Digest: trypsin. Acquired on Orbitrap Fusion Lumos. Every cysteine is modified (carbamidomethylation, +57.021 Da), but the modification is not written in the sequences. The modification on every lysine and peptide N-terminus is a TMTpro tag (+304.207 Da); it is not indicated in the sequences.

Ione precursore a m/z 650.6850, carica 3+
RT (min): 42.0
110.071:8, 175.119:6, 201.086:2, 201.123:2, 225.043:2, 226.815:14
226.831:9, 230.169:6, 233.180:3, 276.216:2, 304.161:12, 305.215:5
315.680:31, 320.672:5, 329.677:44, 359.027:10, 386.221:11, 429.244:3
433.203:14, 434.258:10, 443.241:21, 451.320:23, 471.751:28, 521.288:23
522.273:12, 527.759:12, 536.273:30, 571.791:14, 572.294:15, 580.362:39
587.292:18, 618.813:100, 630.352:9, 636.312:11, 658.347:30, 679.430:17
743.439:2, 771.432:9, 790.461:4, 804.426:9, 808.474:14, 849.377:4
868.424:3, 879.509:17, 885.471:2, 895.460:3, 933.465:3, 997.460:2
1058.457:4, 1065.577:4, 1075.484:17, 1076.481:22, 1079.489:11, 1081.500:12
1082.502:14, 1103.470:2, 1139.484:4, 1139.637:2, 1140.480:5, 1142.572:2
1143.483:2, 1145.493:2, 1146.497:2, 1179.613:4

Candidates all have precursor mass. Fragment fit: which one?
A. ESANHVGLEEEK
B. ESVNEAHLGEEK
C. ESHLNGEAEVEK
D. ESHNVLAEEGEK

The answer is ESHLNGEAEVEK, option C.

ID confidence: 99%
Peak assignments:
110.071,H immonium
201.086,internal-EA
305.215,tag ion
320.672,b3-H2O^2+
329.677,b3^2+
386.221,b4^2+
434.258,b1
443.241,b5^2+
451.320,y1
471.751,b6^2+
521.288,b2
527.759,b7-NH3^2+
536.273,b7^2+
571.791,b8^2+
572.294,b8^2+ isotope
580.362,y2
630.352,a3
636.312,b9^2+
658.347,b3
679.430,y3
743.439,a4
771.432,b4
790.461,y4-H2O
808.474,y4
879.509,y5
885.471,b5
1065.577,y7
1142.572,b8
1179.613,y8